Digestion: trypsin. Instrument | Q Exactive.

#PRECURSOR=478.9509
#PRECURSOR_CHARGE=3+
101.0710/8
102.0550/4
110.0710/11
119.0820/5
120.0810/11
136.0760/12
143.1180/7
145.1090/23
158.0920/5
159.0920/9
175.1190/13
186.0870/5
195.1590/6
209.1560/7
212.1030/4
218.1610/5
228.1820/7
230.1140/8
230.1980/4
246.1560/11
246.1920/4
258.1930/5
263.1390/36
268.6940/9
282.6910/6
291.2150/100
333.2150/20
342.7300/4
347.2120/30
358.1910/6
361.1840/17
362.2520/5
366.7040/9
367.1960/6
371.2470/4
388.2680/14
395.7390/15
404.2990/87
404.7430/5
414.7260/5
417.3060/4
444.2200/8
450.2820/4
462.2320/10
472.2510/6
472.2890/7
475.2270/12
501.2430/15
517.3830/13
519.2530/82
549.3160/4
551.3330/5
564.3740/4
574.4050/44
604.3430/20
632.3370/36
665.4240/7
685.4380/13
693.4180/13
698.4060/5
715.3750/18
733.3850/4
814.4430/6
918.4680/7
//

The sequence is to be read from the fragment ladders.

Precursor: m/z 478.9509; charge: 3+; neutral mass: 1433.831 Da.

y ladder (C-terminus first), start = water + proton (19.018):
y1 291.2150: +272.1972 = K(+144.10)
y2 404.2990: +113.0840 = L/I
y3 517.3830: +113.0840 = L/I
y4 574.4050: +57.0220 = G
What is left from the last y ion to MH+: 860.43 = unidentified residues

In the b series, reading runs from the N-terminus and begins at a proton (1.007):
b1 246.1560: +245.1487 = T with the terminal +144.10
b2 361.1840: +115.0280 = D
b3 462.2320: +101.0480 = T
b4 519.2530: +57.0210 = G
b5 632.3370: +113.0840 = L/I
b6 733.3850: +101.0480 = T
b8 918.4680: +185.0830 = a mass that would fit A + N, or G + Q
Between the last b ion and the whole peptide (MH+ - H2O): 498.36 = unidentified residues

Joining the ladders at b 733.3850 and y 574.4050: 128.06 = Q

The sequence assigned to this spectrum is (itraq4)-TDTGLTQGLLK(itraq4), and its computed mass is 1433.833 Da. Telling L from I takes more than these masses.

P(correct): 0.99
What each peak is: [(291.22, "y1"), (404.30, "y2"), (517.38, "y3"), (574.41, "y4"), (246.16, "b1"), (361.18, "b2"), (462.23, "b3"), (519.25, "b4"), (632.34, "b5"), (733.39, "b6"), (918.47, "b8"), (685.44, "y5-NH3"), (444.22, "b3-H2O"), (501.24, "b4-H2O"), (715.38, "b6-H2O"), (218.16, "a1"), (604.34, "a5"), (158.09, "internal QG-CO"), (186.09, "internal QG"), (212.10, "internal TQ-H2O"), (230.11, "internal TQ"), (101.07, "imm(Q)"), (145.11, "tag ion")]